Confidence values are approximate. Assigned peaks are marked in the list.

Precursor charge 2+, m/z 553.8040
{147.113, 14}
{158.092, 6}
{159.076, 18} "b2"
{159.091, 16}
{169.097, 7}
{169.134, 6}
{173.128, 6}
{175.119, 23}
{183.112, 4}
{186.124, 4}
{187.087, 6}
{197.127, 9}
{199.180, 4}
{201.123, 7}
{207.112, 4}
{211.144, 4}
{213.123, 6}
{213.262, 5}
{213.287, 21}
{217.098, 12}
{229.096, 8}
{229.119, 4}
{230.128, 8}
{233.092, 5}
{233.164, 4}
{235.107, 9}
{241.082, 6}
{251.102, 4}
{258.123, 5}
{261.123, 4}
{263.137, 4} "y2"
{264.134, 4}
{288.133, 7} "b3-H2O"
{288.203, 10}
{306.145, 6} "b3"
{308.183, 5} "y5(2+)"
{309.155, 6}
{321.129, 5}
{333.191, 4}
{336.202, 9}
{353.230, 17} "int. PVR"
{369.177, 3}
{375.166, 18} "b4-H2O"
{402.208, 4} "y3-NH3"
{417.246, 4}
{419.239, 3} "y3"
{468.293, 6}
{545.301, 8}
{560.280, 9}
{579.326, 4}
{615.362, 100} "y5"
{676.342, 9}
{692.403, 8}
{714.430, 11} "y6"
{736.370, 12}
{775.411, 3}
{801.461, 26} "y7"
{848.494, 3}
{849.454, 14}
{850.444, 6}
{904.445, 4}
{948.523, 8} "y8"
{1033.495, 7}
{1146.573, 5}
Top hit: SAFSVPVRPF
Certainty: near certain, 99%
Modified residues: none
Formula: C53H79N13O13
Calculated monoisotopic mass: 1105.5920 Da
Precursor mass error: +1.3 ppm
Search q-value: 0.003
Neutral mass: 1105.593 Da
Residues whose order the peaks leave open: S1-A2, P6-V7, P9-F10

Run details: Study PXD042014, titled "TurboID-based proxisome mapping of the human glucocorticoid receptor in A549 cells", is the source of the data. The sample originates from Homo sapiens. Sample conditions: strain: A549; material: cells; extract: streptavidin pull-down of biotinylated proteins. Proteolysis: trypsin. For these measurements the instrument was Q Exactive HF and fragmentation was done by HCD.